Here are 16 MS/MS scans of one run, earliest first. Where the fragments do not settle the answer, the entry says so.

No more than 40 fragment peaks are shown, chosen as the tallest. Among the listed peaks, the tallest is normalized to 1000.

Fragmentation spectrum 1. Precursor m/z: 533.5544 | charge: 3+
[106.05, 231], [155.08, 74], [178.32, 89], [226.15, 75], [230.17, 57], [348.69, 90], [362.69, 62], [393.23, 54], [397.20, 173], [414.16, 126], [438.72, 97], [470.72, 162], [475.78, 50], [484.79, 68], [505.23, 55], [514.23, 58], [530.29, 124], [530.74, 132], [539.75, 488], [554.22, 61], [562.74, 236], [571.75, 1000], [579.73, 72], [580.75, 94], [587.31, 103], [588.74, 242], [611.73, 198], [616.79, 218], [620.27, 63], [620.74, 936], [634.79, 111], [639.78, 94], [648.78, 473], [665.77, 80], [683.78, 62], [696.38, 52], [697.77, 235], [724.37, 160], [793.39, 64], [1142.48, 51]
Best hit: (tmt)-YHGHS(ph)M(ox)SDPGVS
P(correct): 99%
Elemental formula: C61[13C]4H97N17[15N]O25PS | Calculated mass: 1597.6435 Da | From protein: Pyruvate dehydrogenase E1 component subunit alpha, somatic form, mitochondrial (Pdha1, P35486)
Ions assigned: {"106.05": "y1", "393.23": "b1", "530.29": "b2", "587.31": "b3", "724.37": "b4", "362.69": "b4++", "620.74": "b8++", "697.77": "b10++", "793.39": "b5-H3PO4", "397.20": "b5-H3PO4++", "470.72": "b6-H3PO4++", "514.23": "b7-H3PO4++", "554.22": "b7-H2O++", "1142.48": "b8-H3PO4", "571.75": "b8-H3PO4++", "611.73": "b8-H2O++", "620.27": "b9-H3PO4++", "648.78": "b10-H3PO4++", "696.38": "a4", "155.08": "internal PG", "230.17": "cleaved tag"}

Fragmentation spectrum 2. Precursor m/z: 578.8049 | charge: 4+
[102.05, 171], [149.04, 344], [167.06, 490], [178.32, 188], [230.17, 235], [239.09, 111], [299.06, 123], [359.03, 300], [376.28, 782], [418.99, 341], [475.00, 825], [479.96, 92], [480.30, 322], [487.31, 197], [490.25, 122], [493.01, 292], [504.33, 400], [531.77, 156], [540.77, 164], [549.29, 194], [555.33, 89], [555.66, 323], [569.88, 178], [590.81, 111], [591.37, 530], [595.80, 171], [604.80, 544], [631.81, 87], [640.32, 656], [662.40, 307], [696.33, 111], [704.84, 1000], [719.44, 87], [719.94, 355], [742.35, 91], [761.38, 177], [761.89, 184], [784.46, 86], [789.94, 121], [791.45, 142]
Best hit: (tmt)-QK(lac)YEETQAELEASQK(tmt)
P(correct): 35%
Ions assigned: {"376.28": "y1", "504.33": "y2", "591.37": "y3", "662.40": "y4", "791.45": "y5", "490.25": "b5++", "540.77": "b6++", "604.80": "b7++", "640.32": "b8++", "704.84": "b9++", "761.38": "b10++", "487.31": "y2-NH3", "531.77": "b6-H2O++", "595.80": "b7-H2O++", "631.81": "b8-NH3++", "696.33": "b9-NH3++", "102.05": "imm(E)", "230.17": "cleaved tag", "761.89": "b10++ iso1"}

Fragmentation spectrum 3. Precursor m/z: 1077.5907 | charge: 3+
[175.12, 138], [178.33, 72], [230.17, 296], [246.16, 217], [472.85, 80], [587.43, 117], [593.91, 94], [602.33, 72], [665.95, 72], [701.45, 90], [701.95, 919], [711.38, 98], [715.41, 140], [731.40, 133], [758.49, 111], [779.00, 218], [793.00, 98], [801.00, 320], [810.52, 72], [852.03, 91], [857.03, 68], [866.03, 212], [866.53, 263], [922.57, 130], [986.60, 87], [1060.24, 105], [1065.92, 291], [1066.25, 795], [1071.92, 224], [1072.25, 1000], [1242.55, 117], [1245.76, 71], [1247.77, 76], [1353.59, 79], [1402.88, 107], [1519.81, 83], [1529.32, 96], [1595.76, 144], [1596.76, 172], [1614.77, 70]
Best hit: no reliable match

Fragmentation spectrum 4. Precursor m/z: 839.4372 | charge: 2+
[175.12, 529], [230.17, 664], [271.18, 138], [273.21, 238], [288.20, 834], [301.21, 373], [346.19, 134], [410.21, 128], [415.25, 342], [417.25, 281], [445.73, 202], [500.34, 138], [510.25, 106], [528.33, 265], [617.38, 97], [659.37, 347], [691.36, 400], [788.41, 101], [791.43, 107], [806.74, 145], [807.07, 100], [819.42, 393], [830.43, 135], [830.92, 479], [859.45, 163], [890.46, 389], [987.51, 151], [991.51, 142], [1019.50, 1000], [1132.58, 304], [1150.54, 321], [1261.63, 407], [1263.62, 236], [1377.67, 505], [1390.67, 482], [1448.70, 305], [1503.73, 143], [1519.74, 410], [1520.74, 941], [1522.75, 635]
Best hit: (tmt)-ANLM(diox)QAEIEELR
P(correct): 90%
Elemental formula: C67[13C]4H121N18[15N]O25S | Calculated mass: 1676.8606 Da | From protein: Myosin-4 (Myh4, Q5SX39)
Ions assigned: {"175.12": "y1", "288.20": "y2", "417.25": "y3", "659.37": "y5", "788.41": "y6", "859.45": "y7", "987.51": "y8", "1150.54": "y9", "1263.62": "y10", "1377.67": "y11", "301.21": "b1", "415.25": "b2", "528.33": "b3", "691.36": "b4", "819.42": "b5", "890.46": "b6", "1019.50": "b7", "1132.58": "b8", "1261.63": "b9", "1390.67": "b10", "271.18": "y2-NH3", "273.21": "a1", "500.34": "a3", "791.43": "a5", "991.51": "a7", "830.43": "p-H2O++", "830.92": "p-NH3++", "230.17": "cleaved tag"}

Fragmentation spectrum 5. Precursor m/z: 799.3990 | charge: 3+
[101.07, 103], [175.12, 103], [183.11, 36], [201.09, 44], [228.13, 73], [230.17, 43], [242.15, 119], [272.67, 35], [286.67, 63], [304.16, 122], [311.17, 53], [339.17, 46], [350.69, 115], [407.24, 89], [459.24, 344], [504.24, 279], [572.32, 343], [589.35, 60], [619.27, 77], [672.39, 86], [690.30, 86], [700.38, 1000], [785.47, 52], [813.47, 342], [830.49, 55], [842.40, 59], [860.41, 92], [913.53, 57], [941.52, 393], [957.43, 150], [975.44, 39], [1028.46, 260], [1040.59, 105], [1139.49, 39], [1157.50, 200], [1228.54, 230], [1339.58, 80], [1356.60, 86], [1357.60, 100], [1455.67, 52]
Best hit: (tmt)-NDLQLQVQAEAD(-h2o)GLADAEER
P(correct): 90%
Elemental formula: C97[13C]4H163N28[15N]O38 | Calculated mass: 2395.1818 Da | From protein: Myosin-4 (Myh4, Q5SX39)
Ions assigned: {"175.12": "y1", "304.16": "y2", "504.24": "y4", "619.27": "y5", "690.30": "y6", "860.41": "y8", "957.43": "y9", "1028.46": "y10", "1157.50": "y11", "1228.54": "y12", "1356.60": "y13", "1455.67": "y14", "459.24": "b2", "572.32": "b3", "700.38": "b4", "813.47": "b5", "941.52": "b6", "1040.59": "b7", "842.40": "y8-H2O", "1139.49": "y11-H2O", "1339.58": "y13-NH3", "672.39": "a4", "785.47": "a5", "913.53": "a6", "201.09": "internal AE", "228.13": "internal QV", "242.15": "internal LQ", "339.17": "internal AD(-h2o)GL", "101.07": "imm(Q)", "230.17": "cleaved tag", "1357.60": "y13 iso1"}

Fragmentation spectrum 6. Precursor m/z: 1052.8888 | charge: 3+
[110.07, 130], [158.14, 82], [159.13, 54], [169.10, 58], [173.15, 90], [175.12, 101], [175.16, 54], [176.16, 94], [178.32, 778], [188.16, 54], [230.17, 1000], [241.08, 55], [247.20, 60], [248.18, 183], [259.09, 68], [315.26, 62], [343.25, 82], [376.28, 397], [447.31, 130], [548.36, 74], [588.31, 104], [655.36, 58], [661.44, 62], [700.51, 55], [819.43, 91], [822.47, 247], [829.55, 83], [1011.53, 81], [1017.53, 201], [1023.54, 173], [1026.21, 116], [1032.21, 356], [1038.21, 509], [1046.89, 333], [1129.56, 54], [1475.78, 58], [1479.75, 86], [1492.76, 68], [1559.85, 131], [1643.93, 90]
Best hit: (tmt)-IK(tmt)ELTERAEDEEEINAELTAK(tmt) + a calcium ion in place of two protons (+37.947 Da) (site open)
P(correct): 40%
Ions assigned: {"376.28": "y1", "447.31": "y2", "548.36": "y3", "661.44": "y4", "343.25": "b1", "700.51": "b2", "829.55": "b3", "1643.93": "b10", "822.47": "b10++", "315.26": "a1", "1046.89": "p-H2O+++", "230.17": "cleaved tag"}

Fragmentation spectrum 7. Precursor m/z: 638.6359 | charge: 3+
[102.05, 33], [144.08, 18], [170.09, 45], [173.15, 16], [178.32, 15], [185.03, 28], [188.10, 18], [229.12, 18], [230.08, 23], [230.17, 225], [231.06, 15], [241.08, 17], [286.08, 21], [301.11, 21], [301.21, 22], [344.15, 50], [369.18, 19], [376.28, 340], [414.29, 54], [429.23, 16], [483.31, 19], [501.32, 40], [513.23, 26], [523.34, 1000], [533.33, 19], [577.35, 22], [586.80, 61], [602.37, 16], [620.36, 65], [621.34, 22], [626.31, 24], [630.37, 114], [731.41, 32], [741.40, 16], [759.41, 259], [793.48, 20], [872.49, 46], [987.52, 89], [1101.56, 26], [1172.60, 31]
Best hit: (tmt)-AISEELDNALNDIT(ph)S
P(correct): 80%
Other contenders: (tmt)-AISEELDNALNDITS(ph) (20%)
Positional isomers that this scan does not fully resolve.
From protein: Tropomyosin beta chain (Tpm2, P58774)
Ions assigned (best match): {"301.21": "b1", "414.29": "b2", "501.32": "b3", "630.37": "b4", "759.41": "b5", "872.49": "b6", "987.52": "b7", "1101.56": "b8", "1172.60": "b9", "483.31": "b3-H2O", "741.40": "b5-H2O", "602.37": "a4", "731.41": "a5", "301.11": "internal DNA", "102.05": "imm(E)", "230.17": "cleaved tag"}

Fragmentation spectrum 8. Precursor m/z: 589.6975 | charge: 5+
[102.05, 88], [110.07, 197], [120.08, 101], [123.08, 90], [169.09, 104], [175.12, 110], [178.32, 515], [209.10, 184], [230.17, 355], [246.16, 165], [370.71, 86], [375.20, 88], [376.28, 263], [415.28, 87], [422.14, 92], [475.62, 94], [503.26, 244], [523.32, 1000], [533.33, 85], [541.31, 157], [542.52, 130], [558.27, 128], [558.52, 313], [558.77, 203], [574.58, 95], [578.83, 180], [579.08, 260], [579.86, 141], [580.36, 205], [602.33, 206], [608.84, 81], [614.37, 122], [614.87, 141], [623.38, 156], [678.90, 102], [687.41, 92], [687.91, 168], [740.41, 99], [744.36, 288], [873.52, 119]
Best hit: (tmt)-K(tmt)LETDISQIQGEM(ox)EDIVQEAR, carrying a calcium ion in place of two protons (+37.947 Da) at an undetermined site
P(correct): 90%
Ions assigned: {"175.12": "y1", "246.16": "y2", "375.20": "y3", "503.26": "y4", "602.33": "y5", "415.28": "b3++", "523.32": "b5++", "579.86": "b6++", "623.38": "b7++", "687.41": "b8++", "614.37": "b7-H2O++", "102.05": "imm(E)", "230.17": "cleaved tag", "614.87": "b7-H2O++ iso1"}

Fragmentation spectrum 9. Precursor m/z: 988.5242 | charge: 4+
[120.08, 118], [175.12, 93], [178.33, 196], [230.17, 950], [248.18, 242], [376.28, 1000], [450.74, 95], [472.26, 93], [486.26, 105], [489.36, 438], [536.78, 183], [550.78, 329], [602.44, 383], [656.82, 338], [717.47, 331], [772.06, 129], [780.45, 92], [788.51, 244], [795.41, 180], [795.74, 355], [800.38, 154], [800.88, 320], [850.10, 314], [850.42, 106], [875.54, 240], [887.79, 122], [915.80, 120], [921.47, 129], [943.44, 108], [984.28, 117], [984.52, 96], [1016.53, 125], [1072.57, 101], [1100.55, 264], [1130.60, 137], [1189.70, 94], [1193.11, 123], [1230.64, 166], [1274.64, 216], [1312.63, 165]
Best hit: no confident match

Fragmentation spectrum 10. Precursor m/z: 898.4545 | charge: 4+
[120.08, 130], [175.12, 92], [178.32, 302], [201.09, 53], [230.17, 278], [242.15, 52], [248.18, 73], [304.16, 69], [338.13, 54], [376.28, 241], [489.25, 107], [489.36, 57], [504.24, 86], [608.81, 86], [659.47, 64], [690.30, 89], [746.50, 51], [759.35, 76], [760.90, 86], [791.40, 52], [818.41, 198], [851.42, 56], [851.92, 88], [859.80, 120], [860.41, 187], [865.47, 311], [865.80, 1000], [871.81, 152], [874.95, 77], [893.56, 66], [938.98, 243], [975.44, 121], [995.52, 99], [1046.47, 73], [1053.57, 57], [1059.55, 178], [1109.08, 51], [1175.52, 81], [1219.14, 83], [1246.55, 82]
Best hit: (tmt)-M(ox)VALMQ(deam)EK(tmt)NDLQLQVQAEADGLADAEER
P(correct): 30%
Other contenders: (tmt)-M(ox)VALMQEK(tmt)N(deam)DLQLQVQAEADGLADAEER (30%); (tmt)-M(ox)VALMQEK(tmt)NDLQ(deam)LQVQAEADGLADAEER (15%); (tmt)-MVALM(ox)Q(deam)EK(tmt)NDLQLQVQAEADGLADAEER (10%)
Positional isomers that this scan does not fully resolve.
From protein: Myosin-4 (Myh4, Q5SX39)
Ions assigned (best match): {"175.12": "y1", "304.16": "y2", "504.24": "y4", "690.30": "y6", "860.41": "y8", "975.44": "y9", "1046.47": "y10", "1175.52": "y11", "1246.55": "y12", "242.15": "internal GLA", "230.17": "cleaved tag"}

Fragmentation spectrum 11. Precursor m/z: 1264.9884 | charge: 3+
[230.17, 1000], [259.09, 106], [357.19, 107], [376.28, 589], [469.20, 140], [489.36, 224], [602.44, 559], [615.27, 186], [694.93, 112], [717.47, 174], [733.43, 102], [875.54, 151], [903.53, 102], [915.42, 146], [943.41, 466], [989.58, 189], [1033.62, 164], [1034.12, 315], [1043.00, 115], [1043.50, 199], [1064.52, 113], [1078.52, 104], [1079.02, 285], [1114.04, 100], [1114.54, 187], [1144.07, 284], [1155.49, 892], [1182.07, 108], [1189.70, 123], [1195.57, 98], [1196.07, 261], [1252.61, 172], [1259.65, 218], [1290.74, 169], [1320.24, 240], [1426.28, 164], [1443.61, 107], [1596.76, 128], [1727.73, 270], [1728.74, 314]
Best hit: (tmt)-QREEQAEPDGTEVADK(lac)AAYLTSLNSADLLK(tmt)
P(correct): 30%
Ions assigned: {"376.28": "y1", "489.36": "y2", "602.44": "y3", "717.47": "y4", "875.54": "y6", "989.58": "y7", "1189.70": "y9", "1290.74": "y10", "1043.00": "b16++", "1078.52": "b17++", "1114.04": "b18++", "1195.57": "b19++", "230.17": "cleaved tag", "1043.50": "b16++ iso1", "1114.54": "b18++ iso1", "1196.07": "b19++ iso1"}

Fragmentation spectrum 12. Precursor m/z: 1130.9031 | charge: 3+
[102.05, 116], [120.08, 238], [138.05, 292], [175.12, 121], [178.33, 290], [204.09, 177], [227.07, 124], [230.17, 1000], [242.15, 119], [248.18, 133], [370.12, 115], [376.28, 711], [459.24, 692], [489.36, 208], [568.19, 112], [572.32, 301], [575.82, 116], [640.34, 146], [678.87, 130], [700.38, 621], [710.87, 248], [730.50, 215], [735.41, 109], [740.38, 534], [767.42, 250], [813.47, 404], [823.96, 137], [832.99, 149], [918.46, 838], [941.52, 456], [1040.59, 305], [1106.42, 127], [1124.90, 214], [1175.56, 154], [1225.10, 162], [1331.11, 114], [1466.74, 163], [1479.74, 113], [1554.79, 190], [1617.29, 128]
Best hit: (tmt)-NDLQLQVQAEADGLADAEERC(mmts)DQLIK(tmt) picked at isotope +1
P(correct): 90%
Elemental formula: C136[13C]8H239N37[15N]2O50S2 | Calculated mass: 3388.7008 Da | From protein: Myosin-4 (Myh4, Q5SX39)
Ions assigned: {"376.28": "y1", "489.36": "y2", "730.50": "y4", "575.82": "y7++", "640.34": "y8++", "1479.74": "y10", "740.38": "y10++", "918.46": "y14++", "1175.56": "y19++", "1225.10": "y20++", "459.24": "b2", "572.32": "b3", "700.38": "b4", "813.47": "b5", "941.52": "b6", "1040.59": "b7", "1554.79": "b12", "1124.90": "p-NH3+++", "242.15": "internal LQ", "102.05": "imm(E)", "230.17": "cleaved tag"}

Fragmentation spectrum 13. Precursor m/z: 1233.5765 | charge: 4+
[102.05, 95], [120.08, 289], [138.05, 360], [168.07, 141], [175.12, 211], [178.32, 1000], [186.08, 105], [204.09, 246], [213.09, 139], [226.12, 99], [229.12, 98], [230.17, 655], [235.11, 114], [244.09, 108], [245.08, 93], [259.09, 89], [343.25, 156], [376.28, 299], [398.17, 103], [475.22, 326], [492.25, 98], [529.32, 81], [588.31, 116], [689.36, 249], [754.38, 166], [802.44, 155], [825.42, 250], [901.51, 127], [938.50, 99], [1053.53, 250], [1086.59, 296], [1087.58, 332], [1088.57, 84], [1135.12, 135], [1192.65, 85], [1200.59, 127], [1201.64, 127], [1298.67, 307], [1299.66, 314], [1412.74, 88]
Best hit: not identified

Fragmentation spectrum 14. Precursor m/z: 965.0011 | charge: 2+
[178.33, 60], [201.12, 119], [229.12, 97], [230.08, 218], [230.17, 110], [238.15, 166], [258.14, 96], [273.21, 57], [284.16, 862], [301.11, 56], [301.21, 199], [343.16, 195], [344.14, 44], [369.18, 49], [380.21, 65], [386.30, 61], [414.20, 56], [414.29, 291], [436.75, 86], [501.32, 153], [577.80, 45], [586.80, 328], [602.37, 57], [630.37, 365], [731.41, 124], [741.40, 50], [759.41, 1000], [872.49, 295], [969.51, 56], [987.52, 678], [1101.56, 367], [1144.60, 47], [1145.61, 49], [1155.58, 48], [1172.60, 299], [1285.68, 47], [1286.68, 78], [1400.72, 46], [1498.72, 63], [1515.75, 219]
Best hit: (tmt)-AISEELDNALNDITS(-h2o)L
P(correct): 65%
Other contenders: (tmt)-AISEELDNALNDIT(-h2o)SL (20%)
Positional isomers that this scan does not fully resolve.
From protein: Tropomyosin beta chain (Tpm2, P58774)
Ions assigned (best match): {"201.12": "y2", "301.21": "b1", "414.29": "b2", "501.32": "b3", "630.37": "b4", "759.41": "b5", "872.49": "b6", "987.52": "b7", "1101.56": "b8", "1172.60": "b9", "1285.68": "b10", "284.16": "y3-H2O", "741.40": "b5-H2O", "969.51": "b7-H2O", "1155.58": "b9-NH3", "273.21": "a1", "386.30": "a2", "602.37": "a4", "731.41": "a5", "1144.60": "a9", "229.12": "internal LD", "230.08": "internal DN", "301.11": "internal DNA", "343.16": "internal LDN", "414.20": "internal LDNA", "230.17": "cleaved tag", "1145.61": "a9 iso1"}

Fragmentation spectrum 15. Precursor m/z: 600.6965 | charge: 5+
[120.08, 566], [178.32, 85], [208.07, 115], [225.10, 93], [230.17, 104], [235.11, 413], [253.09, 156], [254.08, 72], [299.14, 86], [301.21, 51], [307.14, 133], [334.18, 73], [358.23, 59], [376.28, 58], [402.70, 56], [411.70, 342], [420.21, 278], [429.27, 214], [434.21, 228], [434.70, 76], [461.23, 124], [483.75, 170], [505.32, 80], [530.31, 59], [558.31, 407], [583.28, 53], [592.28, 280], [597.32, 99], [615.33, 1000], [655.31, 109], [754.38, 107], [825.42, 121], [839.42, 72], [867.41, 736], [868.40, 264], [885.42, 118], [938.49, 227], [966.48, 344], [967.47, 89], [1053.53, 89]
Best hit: unidentified

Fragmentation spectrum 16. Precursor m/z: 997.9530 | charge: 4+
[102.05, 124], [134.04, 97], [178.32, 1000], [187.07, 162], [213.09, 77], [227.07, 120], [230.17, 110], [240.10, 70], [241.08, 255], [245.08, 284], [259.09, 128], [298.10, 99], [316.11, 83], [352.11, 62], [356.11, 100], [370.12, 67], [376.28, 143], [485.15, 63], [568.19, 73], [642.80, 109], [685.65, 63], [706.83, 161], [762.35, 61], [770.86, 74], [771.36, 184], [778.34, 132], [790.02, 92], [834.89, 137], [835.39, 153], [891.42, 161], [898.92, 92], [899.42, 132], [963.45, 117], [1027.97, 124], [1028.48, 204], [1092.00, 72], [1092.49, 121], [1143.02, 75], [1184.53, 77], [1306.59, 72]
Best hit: (tmt)-AAC(mmts)EQLHQQQQQ(deam)QQEETTAATLLLQGEEEGEED
P(correct): 30%
Other contenders: (tmt)-AAC(mmts)EQLHQQQQ(deam)QQQEETTAATLLLQGEEEGEED (25%); (tmt)-AAC(mmts)EQLHQQQQQQ(deam)QEETTAATLLLQGEEEGEED (15%); (tmt)-AAC(mmts)EQLHQQQ(deam)QQQQEETTAATLLLQGEEEGEED (10%)
Positional isomers that this scan does not fully resolve.
Ions assigned (best match): {"134.04": "y1", "778.34": "b5", "891.42": "b6", "1028.48": "b7", "642.80": "b9++", "706.83": "b10++", "770.86": "b11++", "835.39": "b12++", "899.42": "b13++", "963.45": "b14++", "1027.97": "b15++", "1092.49": "b16++", "1143.02": "b17++", "245.08": "y2-H2O", "762.35": "b11-NH3++", "1184.53": "b18-H2O++", "1306.59": "b21-NH3++", "298.10": "internal GEE-H2O", "316.11": "internal GEE", "102.05": "imm(E)", "230.17": "cleaved tag"}

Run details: The sample was obtained from Mus musculus. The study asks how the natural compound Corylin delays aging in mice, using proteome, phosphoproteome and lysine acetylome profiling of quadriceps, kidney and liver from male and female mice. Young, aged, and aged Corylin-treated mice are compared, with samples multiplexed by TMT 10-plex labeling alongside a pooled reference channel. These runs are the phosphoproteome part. Sample details: strain: C57BL/6J; material: quadriceps muscle; extract: TiO2 phosphopeptide enrichment (acetyl-lysine flow-through); sex: female; mixed groups: young, aged, aged + Corylin, pooled reference. Proteolytic enzyme: trypsin. Spectra from Orbitrap Fusion Lumos.